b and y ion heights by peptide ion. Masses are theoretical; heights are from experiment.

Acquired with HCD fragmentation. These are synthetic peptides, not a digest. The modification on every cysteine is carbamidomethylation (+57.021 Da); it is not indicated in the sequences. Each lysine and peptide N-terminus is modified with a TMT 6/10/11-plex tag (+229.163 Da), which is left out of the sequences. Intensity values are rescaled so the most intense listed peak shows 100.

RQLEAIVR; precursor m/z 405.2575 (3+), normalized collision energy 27
175.119 74 y1
193.639 23 b1++
257.669 19 b2++
274.187 19 y2
314.211 10 b3++
378.732 42 b4++
386.271 16 b1
387.271 40 y3
414.250 51 b5++
414.751 39 y7++
458.309 100 y4
470.793 91 b6++
520.327 49 b7++
587.351 45 y5
700.435 17 y6
827.494 10 b5
828.494 12 y7
940.578 8 b6

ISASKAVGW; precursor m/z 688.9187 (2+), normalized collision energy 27
205.097 2 y1
262.119 2 y2
343.254 25 b1
430.286 9 b2
473.310 11 b5++
501.323 7 b3
508.829 34 b6++
558.363 100 b7++
586.874 40 b8++
588.355 5 b4
789.482 4 y5
876.514 10 y6
947.551 8 y7
1034.583 49 y8

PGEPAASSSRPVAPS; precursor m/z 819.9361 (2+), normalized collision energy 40
203.103 48 y2
274.140 16 y3
384.244 30 b2
470.261 6 y5
513.287 100 b3
585.309 15 b10++
610.340 6 b4
681.377 20 b5
683.370 7 b12++
713.394 8 y7
718.888 4 b13++
752.414 21 b6
800.426 5 y8
839.446 15 b7
887.458 7 y9
926.478 6 b8
958.495 7 y10
1013.510 6 b9
1126.585 57 y12

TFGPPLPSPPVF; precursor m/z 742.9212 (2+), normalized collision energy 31
166.086 3 y1
331.218 3 b1
362.207 11 y3
459.260 100 y4
478.286 11 b2
535.308 17 b3
546.292 2 y5
632.361 7 b4
643.345 8 y6
729.413 3 b5
842.497 85 b6
939.550 2 b7
950.535 1 y9
1026.582 69 b8
1123.635 1 b9

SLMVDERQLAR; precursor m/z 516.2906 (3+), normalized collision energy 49
175.119 100 y1
246.156 21 y2
317.202 57 b1
322.204 14 y5++
359.240 16 y3
386.725 28 y6++
430.286 66 b2
487.299 24 y4
530.787 4 b7++
561.327 33 b3
660.395 4 b4
775.422 11 b5
904.465 2 b6

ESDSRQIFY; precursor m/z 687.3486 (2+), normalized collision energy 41
182.081 9 y1
329.150 10 y2
359.213 20 b1
402.706 30 b5++
466.735 14 b6++
523.277 5 b7++
561.272 100 b3
596.812 3 b8++
648.304 25 b4
726.393 5 y5
804.405 20 b5
813.425 82 y6
928.452 4 y7
1015.484 11 y8

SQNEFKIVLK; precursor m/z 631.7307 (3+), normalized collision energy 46
317.202 43 b1
376.276 100 y1
445.261 32 b2
489.360 64 y2
529.889 6 y5++
559.304 39 b3
588.428 47 y3
596.840 57 b6++
603.423 6 y6++
653.382 19 b7++
688.346 73 b4
701.512 32 y4
702.916 11 b8++
759.458 3 b9++
835.415 47 b5
1192.673 4 b6

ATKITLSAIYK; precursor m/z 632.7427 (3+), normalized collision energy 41
301.207 25 b1
376.276 64 y1
380.260 40 b3++
402.255 12 b2
436.802 36 b4++
487.326 72 b5++
539.339 100 y2
543.868 45 b6++
569.358 1 y8++
587.384 92 b7++
622.903 65 b8++
652.423 37 y3
679.445 22 b9++
723.460 33 y4
747.987 6 y9++
759.513 14 b3
760.976 4 b10++
798.510 13 y10++
810.492 55 y5
872.597 12 b4
923.576 23 y6
973.645 11 b5
1024.624 30 y7
1086.729 9 b6
1137.708 12 y8
1173.761 15 b7
1244.798 11 b8
1357.882 6 b9

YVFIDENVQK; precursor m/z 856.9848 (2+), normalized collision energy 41
376.276 47 y1
393.234 100 b1
492.302 61 b2
504.334 31 y2
603.403 11 y3
639.370 44 b3
717.446 10 y4
752.454 14 b4
846.488 13 y5
867.481 36 b5
961.515 13 y6
996.524 13 b6
1074.599 7 y7
1110.567 13 b7
1209.635 6 b8
1221.668 7 y8
1320.736 5 y9
1337.694 3 b9

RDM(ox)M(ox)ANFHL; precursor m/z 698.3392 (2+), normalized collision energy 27
269.161 34 y2
386.271 4 b1
416.229 7 y3
490.728 3 b6++
501.298 14 b2
530.272 3 y4
564.262 10 b7++
632.792 100 b8++
648.334 2 b3
866.406 2 b5
895.380 6 y7
980.449 5 b6
1127.518 12 b7

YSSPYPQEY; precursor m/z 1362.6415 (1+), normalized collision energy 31
182.081 1 y1
393.234 19 b1
439.182 2 y3
480.266 29 b2
536.235 45 y4
567.298 64 b3
664.350 5 b4
699.298 6 y5
796.351 12 y6
827.414 100 b5
883.383 3 y7
924.466 3 b6
970.415 1 y8
1052.525 16 b7
1181.568 20 b8

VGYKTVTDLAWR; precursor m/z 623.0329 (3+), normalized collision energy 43
175.119 68 y1
329.239 23 b1
361.198 10 y2
386.260 14 b2
432.235 8 y3
453.794 12 b4++
504.318 13 b5++
545.319 80 y4
549.323 10 b3
553.852 9 b6++
604.376 7 b7++
659.888 2 y9++
660.346 5 y5
661.890 100 b8++
718.432 13 b9++
741.419 1 y10++
753.950 6 b10++
761.394 6 y6
769.930 11 y11++
846.990 3 b11++
860.462 5 y7
961.510 7 y8
1538.853 1 y11